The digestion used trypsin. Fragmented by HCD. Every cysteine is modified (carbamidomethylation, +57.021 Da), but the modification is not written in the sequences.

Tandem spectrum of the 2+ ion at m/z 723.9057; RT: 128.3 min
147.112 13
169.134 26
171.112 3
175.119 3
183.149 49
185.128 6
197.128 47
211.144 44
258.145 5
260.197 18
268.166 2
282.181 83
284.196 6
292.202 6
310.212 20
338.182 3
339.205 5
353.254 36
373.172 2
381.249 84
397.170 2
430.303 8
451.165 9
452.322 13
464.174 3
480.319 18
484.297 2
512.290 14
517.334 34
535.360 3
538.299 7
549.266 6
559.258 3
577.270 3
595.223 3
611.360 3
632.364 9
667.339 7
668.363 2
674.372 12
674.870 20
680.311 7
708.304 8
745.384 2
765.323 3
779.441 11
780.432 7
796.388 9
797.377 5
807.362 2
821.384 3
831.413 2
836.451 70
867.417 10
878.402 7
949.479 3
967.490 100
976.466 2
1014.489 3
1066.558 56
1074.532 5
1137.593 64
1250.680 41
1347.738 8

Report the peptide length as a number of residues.
Peptide length = 14 residues.

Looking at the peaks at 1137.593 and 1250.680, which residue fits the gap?
Subtraction gives 113.087, which matches the residue mass of leucine or isoleucine (L/I) (113.084).

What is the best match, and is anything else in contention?
VPLAVMGFDSGILK (99%)

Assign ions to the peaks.
  967.490 y9
  381.249 b4
  282.181 int(PLA)
  836.451 y8
  1137.593 y11
  1066.558 y10
  183.149 int(PL-CO)
  197.128 b2
  211.144 int(PL)
  1250.680 y12
  353.254 a4
  517.334 y5
  169.134 a2
  310.212 b3
  674.870 y13(2+) 13C
  260.197 y2
  480.319 b5
  512.290 int(PLAVM)
  147.112 y1
  452.322 a5
  674.372 y13(2+)
  451.165 int(MGFD)
  632.364 y6
  1347.738 y13
  430.303 y4
  284.196 int(LAV)
  292.202 b3-H2O
  185.128 int(LA)
  258.145 int(SGI)
  1074.532 b11
  949.479 y9-H2O
  171.112 int(AV)
  611.360 b6
  373.172 int(DSGI)

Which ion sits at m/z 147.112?
The m/z 147.112 peak is y1, meaning the last residue (K), charge 1+.

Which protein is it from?
beta-lactamase (B9G79_03295, A0A1Z3N5C4, Bdellovibrio bacteriovorus), residues 85 to 98.